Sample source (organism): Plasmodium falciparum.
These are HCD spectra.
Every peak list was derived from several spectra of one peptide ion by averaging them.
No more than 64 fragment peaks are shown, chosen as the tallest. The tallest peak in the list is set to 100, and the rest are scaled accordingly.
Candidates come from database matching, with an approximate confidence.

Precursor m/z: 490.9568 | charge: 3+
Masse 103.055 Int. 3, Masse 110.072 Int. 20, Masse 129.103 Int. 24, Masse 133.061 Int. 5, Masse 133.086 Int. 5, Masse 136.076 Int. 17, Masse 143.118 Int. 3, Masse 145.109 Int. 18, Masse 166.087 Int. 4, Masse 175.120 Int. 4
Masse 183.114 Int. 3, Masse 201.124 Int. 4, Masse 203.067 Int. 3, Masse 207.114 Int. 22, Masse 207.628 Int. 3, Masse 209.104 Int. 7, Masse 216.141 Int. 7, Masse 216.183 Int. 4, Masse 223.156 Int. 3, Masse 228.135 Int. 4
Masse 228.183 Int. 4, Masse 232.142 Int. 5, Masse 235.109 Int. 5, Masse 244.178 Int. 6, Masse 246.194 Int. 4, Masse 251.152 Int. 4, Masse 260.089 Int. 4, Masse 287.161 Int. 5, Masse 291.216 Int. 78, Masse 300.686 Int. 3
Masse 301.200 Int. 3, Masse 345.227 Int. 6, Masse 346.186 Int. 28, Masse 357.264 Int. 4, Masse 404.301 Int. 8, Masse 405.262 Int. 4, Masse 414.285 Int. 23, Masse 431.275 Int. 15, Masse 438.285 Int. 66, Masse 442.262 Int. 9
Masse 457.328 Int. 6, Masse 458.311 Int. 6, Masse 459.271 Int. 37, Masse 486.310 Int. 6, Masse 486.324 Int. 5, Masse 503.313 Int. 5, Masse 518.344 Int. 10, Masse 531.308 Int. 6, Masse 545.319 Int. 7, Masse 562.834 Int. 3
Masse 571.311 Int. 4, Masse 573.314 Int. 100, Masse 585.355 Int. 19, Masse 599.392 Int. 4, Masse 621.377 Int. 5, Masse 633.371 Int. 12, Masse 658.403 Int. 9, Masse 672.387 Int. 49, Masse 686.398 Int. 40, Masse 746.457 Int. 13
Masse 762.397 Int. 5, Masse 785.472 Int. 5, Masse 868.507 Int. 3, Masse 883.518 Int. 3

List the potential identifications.
- [iTRAQ4plex]-SNINLLSFFK[iTRAQ4plex]: 0.99

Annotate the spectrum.
- tag ion, 145.11
- int. LS-H2O, 183.11
- int. LS, 201.12
- int. SF-CO, 207.11
- int. NI, 228.14
- b1, 232.14
- int. SF, 235.11
- y1, 291.22
- b2, 346.19
- a3, 431.28
- y2, 438.29
- b3, 459.27
- a4, 545.32
- b4, 573.31
- y3, 585.36
- a5, 658.40
- y4, 672.39
- b5, 686.40
- y5, 785.47
- b7-H2O, 868.51